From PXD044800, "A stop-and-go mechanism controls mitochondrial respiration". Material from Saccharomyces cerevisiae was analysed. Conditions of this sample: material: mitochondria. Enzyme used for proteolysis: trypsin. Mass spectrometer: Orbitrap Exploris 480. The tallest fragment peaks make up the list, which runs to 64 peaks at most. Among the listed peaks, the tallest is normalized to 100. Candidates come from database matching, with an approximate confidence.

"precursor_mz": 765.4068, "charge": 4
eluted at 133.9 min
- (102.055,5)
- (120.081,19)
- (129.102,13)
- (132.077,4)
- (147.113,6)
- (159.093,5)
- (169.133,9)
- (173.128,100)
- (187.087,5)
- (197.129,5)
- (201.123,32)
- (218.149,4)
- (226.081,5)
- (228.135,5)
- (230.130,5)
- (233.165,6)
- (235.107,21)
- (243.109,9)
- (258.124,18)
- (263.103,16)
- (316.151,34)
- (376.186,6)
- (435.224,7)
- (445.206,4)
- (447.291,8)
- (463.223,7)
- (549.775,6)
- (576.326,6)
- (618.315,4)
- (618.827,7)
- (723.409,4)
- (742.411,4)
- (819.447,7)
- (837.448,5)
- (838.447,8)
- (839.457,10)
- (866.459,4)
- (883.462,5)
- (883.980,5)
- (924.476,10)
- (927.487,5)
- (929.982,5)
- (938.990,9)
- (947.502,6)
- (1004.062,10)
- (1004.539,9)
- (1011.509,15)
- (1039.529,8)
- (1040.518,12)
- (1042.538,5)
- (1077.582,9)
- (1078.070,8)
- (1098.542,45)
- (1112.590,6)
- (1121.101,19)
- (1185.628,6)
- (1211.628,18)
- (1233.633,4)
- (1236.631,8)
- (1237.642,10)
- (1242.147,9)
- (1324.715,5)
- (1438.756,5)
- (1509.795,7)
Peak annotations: imm(E) (102.055), imm(F) (120.081), y1-H2O (129.102), y1 (147.113), a2 (173.128), b2 (201.123), internal LN (228.135), internal SF (235.107), internal NQ (243.109), internal DF (263.103), b3 (316.151), internal LDF (376.186), a4 (435.224), b4-H2O (445.206), y4 (447.291), b4 (463.223), y10^2 (549.775), y5 (576.326), y6 (723.409), y15^2 (819.447), y7 (837.448), y8 (924.476), y17-NH3^2 (938.990), y17^2 (947.502), y18^2 (1004.062), y9 (1011.509), y19^2 (1077.582), y10 (1098.542), y20-NH3^2 (1112.590), y20^2 (1121.101), y11 (1211.628), b22-NH3^2 (1233.633), b22^2 (1242.147), y12 (1324.715), y13 (1438.756), y14 (1509.795)
Sequence: SLDFLNQSFIQQKANLLSSSNFEATKK
Confidence in the match: fairly high
Modifications: none | Formula: C136H216N36O44 | Monoisotopic mass: 3057.5771 Da | Explained intensity: 73% | From protein: Cytochrome b-c1 complex subunit 1, mitochondrial (COR1, P07256) | Residues: 116-142 | Residues whose order the peaks leave open: S1-L2, L5-Q7, A24-K26